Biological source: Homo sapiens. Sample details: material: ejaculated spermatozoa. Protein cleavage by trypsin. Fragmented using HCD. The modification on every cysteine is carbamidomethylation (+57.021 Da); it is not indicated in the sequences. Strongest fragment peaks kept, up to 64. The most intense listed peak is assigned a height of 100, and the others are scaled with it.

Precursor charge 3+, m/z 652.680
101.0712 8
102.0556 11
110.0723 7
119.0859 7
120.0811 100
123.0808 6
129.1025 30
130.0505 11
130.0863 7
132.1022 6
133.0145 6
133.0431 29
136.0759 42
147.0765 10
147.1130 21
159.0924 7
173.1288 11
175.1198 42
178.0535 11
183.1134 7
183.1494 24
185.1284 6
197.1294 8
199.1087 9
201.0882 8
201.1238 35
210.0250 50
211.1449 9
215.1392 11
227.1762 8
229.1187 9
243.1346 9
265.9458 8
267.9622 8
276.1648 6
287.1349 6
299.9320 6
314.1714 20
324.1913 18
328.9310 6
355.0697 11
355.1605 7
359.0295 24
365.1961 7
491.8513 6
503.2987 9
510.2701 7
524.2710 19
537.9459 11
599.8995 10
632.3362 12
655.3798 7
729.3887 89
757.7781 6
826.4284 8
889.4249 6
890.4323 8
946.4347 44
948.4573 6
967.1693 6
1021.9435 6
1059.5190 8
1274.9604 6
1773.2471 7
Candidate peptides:
1. EVLAELLELGCPEQSLR: fairly confident, 90%
PTMs: only the fixed ones
Monoisotopic mass: 1955.0034 Da
Explained intensity: 38%
Source protein: Cilia- and flagella-associated protein 119 (CFAP119, A1A4V9)
Protein's organism: Homo sapiens
Measured neutral mass: 1955.018 Da
Stretches of unproven order: E1-V2, L3-E8, Q14-L16
Ions assigned:
  101.0712 Q immonium
  102.0556 a(1)
  133.0431 C(cam) immonium
  175.1198 y(1)
  201.1238 a(2)
  229.1187 b(2)
  314.1714 int. LAE
  324.1913 b(3)-H2O
  355.1605 int. PEQ
  365.1961 y(6)^2
  503.2987 y(4)
  524.2710 b(5)-H2O
  632.3362 y(5)
  729.3887 y(6)
  889.4249 y(7)
  946.4347 y(8)
  1059.5190 y(9)